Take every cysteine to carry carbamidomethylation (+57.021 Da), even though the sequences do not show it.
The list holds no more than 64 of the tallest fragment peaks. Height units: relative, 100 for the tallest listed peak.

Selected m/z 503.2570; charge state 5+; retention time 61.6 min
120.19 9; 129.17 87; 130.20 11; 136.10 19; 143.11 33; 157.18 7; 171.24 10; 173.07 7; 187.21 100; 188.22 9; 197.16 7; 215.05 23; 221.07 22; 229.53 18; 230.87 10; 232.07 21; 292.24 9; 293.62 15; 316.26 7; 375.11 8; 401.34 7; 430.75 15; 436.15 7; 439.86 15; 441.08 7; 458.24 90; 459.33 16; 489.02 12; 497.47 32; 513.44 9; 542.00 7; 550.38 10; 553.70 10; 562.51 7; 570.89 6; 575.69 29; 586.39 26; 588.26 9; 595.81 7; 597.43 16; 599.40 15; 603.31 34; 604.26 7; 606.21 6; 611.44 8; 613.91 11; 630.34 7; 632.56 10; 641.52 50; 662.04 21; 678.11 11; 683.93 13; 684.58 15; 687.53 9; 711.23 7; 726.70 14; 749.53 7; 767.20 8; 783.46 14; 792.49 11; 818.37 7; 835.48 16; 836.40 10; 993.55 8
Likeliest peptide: TLTFKN[Deamidated]GGKLEESLDEYKPEGR
Confidence in the match: 50%
Next best: something unlisted (50%)
Measured neutral mass: 2511.249 Da
Matched peaks: 120.19 [imm(F)], 136.10 [imm(Y)], 157.18 [y1-H2O], 187.21 [a2], 197.16 [b2-H2O], 215.05 [b2 or y2-NH3], 232.07 [y2], 316.26 [b3], 375.11 [y6++], 439.86 [y7++], 458.24 [y4], 459.33 [y4 iso1], 497.47 [y8++], 586.39 [y5], 595.81 [b11++], 603.31 [y16+++], 641.52 [y17+++], 662.04 [y11++], 726.70 [y12++], 749.53 [y6], 993.55 [y8]

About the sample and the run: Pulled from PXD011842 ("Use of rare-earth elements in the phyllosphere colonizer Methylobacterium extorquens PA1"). The sample derives from Methylorubrum extorquens PA1. Experimental condition: strain: PA1; material: bacterial cells. The proteins had been digested by trypsin. The peptide ions were fragmented by HCD; the mass spectrometer was Orbitrap Fusion. Fragment m/z values are accurate only to about 0.5.